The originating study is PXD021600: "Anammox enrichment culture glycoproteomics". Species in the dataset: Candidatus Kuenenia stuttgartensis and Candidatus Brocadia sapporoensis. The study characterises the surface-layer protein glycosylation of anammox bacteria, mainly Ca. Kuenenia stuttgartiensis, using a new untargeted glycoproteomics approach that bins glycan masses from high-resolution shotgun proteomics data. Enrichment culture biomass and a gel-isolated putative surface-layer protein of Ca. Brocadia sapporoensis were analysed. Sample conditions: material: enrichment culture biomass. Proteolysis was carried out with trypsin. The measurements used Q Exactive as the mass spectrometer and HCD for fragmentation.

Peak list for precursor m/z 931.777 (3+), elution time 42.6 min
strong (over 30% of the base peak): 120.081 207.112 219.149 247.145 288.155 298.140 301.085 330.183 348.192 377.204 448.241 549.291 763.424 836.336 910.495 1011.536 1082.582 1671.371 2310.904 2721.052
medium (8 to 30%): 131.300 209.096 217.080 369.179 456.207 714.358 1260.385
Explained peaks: 377.204 (y3), 448.241 (y4), 549.291 (y5), 763.424 (y7), 910.495 (y8), 1011.536 (y9), 1082.582 (y10), 247.145 (b2), 348.192 (b3), 330.183 (b3-H2O), 219.149 (a2), 217.080 (internal-TD), 288.155 (internal-TVS), 298.140 (internal-PAE), 369.179 (internal-PAEA), 120.081 (Imm-F)
Proposed peptides: {"FVTVSPAEAYTDEDGQATFTITATEK picked at isotope +1": "90%"}
Formula: C123H186N28O46 | Monoisotopic mass: 2791.3076 Da | Share of listed intensity explained: 72% | Backbone bonds with an ion: 9 of 25 | Protein match: Big-1 domain-containing protein (BIY37_01210, A0A1V6M312) | Species: Candidatus Brocadia | Precursor neutral mass: 2792.309 Da (M+1 peak)